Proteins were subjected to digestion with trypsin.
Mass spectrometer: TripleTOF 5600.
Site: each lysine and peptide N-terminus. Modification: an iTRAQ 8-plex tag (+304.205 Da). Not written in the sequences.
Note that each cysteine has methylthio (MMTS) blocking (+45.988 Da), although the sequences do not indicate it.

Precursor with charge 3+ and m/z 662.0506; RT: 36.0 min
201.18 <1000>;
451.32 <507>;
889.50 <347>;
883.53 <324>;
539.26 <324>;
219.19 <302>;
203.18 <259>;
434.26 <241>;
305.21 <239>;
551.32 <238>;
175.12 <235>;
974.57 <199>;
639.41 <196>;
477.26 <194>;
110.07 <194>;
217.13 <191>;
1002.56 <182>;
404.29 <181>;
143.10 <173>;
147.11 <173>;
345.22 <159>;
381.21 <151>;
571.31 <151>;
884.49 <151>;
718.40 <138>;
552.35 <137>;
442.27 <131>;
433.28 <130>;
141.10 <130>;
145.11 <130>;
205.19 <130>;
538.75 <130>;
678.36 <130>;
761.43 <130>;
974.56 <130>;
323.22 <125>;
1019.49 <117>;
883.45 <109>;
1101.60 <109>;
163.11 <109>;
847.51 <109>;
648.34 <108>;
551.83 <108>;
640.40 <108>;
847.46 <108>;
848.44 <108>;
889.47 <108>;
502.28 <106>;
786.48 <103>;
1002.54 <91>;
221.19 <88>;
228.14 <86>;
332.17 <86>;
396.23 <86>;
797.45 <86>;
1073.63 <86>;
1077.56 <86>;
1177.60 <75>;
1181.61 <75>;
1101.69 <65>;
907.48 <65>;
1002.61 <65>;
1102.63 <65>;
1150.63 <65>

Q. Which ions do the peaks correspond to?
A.
| m/z | ion |
|---|---|
| 451.32 | y1 |
| 639.41 | y3 |
| 786.48 | y4 |
| 883.53 | y5 |
| 442.27 | y5^2 |
| 433.28 | b1 |
| 761.43 | b4 |
| 381.21 | b4^2 |
| 889.47 | b5 |
| 1002.56 | b6 |
| 551.32 | b7^2 |
| 974.57 | a6 |
| 332.17 | int PFS |

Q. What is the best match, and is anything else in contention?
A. QRGDQLVPFSTK
Probability: 99%

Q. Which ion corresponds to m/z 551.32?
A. The signal at m/z 551.32 corresponds to b7^2, namely the first 7 residues (QRGDQLV), charge 2+.

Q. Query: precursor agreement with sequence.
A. From the calculated m/z, 662.0527, an error of -3.2 ppm follows.